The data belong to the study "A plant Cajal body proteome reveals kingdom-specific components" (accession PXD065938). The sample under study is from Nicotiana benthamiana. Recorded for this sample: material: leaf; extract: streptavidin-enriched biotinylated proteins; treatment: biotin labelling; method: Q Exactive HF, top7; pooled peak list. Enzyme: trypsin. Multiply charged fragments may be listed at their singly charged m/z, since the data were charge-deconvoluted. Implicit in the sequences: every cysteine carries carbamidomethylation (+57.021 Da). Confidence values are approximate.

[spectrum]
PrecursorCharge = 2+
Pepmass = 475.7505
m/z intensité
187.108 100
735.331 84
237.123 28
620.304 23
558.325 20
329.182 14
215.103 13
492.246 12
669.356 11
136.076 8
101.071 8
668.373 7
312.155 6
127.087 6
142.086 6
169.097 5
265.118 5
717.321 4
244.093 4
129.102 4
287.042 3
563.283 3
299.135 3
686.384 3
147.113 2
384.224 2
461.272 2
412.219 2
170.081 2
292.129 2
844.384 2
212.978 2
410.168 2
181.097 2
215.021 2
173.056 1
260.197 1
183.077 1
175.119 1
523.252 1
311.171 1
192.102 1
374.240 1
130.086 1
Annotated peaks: 147.113 = y1 +K, 260.197 = y2 +I, 374.240 = y3 +N, 461.272 = y4 +S, 558.325 = y5 +P, 686.384 = y6 +Q, 265.118 = b2 +TY, 129.102 = y1-H2O, 130.086 = y1-NH3, 668.373 = y6-H2O, 669.356 = y6-NH3, 237.123 = a2, 299.135 = int. PSN, 412.219 = int. PSNI, 101.071 = Q immonium, 136.076 = Y immonium
Match: TYQPSNIK, very high
Precursor error: -0.5 ppm; Explained intensity: 26%